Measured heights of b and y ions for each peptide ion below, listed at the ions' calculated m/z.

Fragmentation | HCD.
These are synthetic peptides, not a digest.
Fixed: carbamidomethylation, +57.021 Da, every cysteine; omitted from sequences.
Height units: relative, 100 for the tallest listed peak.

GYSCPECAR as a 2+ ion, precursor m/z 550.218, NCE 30
175.119,3.0 y_1;
221.092,15.0 b_2;
246.156,2.0 y_2;
308.124,7.0 b_3;
316.645,10.0 y_5^2;
396.660,10.0 y_6^2;
406.187,4.0 y_3;
440.176,2.0 y_7^2;
468.155,1.0 b_4;
535.229,4.0 y_4;
632.282,100.0 y_5;
792.313,16.0 y_6;
879.345,35.0 y_7

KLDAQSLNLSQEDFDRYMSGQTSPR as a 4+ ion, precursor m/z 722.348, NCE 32
175.119,54.4 y_1;
180.106,2.9 y_3^2;
242.186,7.4 b_2;
272.172,16.2 y_2;
357.213,11.8 b_3;
359.204,11.8 y_3;
428.250,11.8 b_4;
435.738,13.2 b_8^2;
460.251,27.9 y_4;
492.280,25.0 b_9^2;
535.796,10.3 b_10^2;
556.309,19.1 b_5;
588.310,10.3 y_5;
591.788,47.1 y_10^2;
643.341,39.7 b_6;
645.331,19.1 y_6;
649.301,16.2 y_11^2;
675.329,4.4 b_17^3;
732.363,41.2 y_7;
756.425,30.9 b_7;
780.349,75.0 y_13^2;
844.870,95.6 y_14^2;
863.404,10.3 y_8;
870.468,73.5 b_8;
908.900,77.9 y_15^2;
930.958,10.3 b_16^2;
952.416,100.0 y_16^2;
983.552,17.7 b_9;
1008.958,25.0 y_17^2;
1065.979,22.1 y_18^2

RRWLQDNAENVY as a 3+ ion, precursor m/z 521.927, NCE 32
182.081,21.0 y_1;
281.150,1.0 y_2;
313.210,1.0 b_2;
370.719,1.0 b_5^2;
428.233,19.0 b_6^2;
485.254,9.0 b_7^2;
520.773,13.0 b_8^2;
585.294,37.0 b_9^2;
642.316,100.0 b_10^2;
691.850,6.0 b_11^2;
855.458,1.0 b_6

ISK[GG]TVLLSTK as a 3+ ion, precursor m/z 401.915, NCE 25
147.113,17.0 y_1;
201.123,26.0 b_2;
224.642,9.0 y_4^2;
248.160,19.0 y_2;
281.184,13.0 y_5^2;
322.192,4.0 b_5^2;
335.193,66.0 y_3;
435.276,6.0 b_7^2;
443.261,11.0 b_3;
448.277,100.0 y_4;
502.311,17.0 y_8^2;
544.309,12.0 b_4;
545.827,20.0 y_9^2;
561.361,100.0 y_5;
643.377,34.0 b_5;
660.429,15.0 y_6;
756.461,16.0 b_6;
761.477,16.0 y_7

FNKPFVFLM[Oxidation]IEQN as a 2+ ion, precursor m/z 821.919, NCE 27
133.061,37.5 y_1;
261.119,57.5 y_2;
262.119,25.0 b_2;
390.162,30.0 y_3;
390.214,25.0 b_3;
503.246,25.0 y_4;
570.799,50.0 b_9^2;
733.403,100.0 b_6;
880.472,45.0 b_7;
993.556,50.0 b_8;
1140.591,67.5 b_9;
1253.675,77.5 b_10;
1382.718,40.0 b_11

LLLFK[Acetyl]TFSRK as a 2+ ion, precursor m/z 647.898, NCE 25
147.113,5.0 y_1;
227.175,39.0 b_2;
303.214,3.0 y_2;
340.259,17.0 b_3;
390.246,5.0 y_3;
404.737,4.0 y_6^2;
478.272,20.0 y_7^2;
487.328,3.0 b_4;
534.814,100.0 y_8^2;
537.314,8.0 y_4;
574.845,3.0 b_9^2;
591.356,30.0 y_9^2;
638.362,27.0 y_5;
657.433,4.0 b_5;
808.468,26.0 y_6;
955.536,44.0 y_7;
1068.620,44.0 y_8;
1148.683,10.0 b_9

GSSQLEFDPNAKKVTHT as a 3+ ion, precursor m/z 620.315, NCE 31
120.066,10.0 y_1;
129.066,1.0 y_2^2;
145.061,12.0 b_2;
232.093,1.0 b_3;
257.124,12.0 y_2;
358.172,7.0 y_3;
360.151,9.0 b_4;
449.759,3.0 y_8^2;
457.241,5.0 y_4;
473.235,7.0 b_5;
498.285,100.0 y_9^2;
555.799,15.0 y_10^2;
585.336,6.0 y_5;
602.278,4.0 b_6;
629.333,41.0 y_11^2;
693.854,62.0 y_12^2;
713.430,5.0 y_6;
750.396,60.0 y_13^2;
751.386,25.0 b_14^2;
784.468,3.0 y_7;
814.426,5.0 y_14^2;
857.942,4.0 y_15^2;
898.510,2.0 y_8;
995.563,15.0 y_9;
1110.590,2.0 y_10;
1257.659,2.0 y_11

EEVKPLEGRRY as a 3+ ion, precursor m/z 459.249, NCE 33
259.092,11.0 b_2;
276.156,36.0 y_4^2;
340.677,1.0 y_5^2;
397.219,3.0 y_6^2;
445.746,100.0 y_7^2;
509.793,26.0 y_8^2;
559.327,24.0 y_9^2;
623.849,4.0 y_10^2;
890.484,1.0 y_7

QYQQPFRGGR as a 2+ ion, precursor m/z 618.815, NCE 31
175.119,100.0 y_1;
289.162,55.8 y_3;
292.129,69.8 b_2;
420.188,67.4 b_3;
473.254,48.8 y_8^2;
554.786,69.8 y_9^2;
689.384,72.1 y_6;
817.443,20.9 y_7;
1062.512,25.6 b_9

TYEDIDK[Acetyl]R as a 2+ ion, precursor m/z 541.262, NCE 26
175.119,3.0 y_1;
265.118,34.0 b_2;
345.224,16.0 y_2;
394.161,5.0 b_3;
409.206,1.0 y_6^2;
460.251,14.0 y_3;
490.738,7.0 y_7^2;
509.188,5.0 b_4;
573.336,12.0 y_4;
688.362,38.0 y_5;
817.405,100.0 y_6;
980.468,5.0 y_7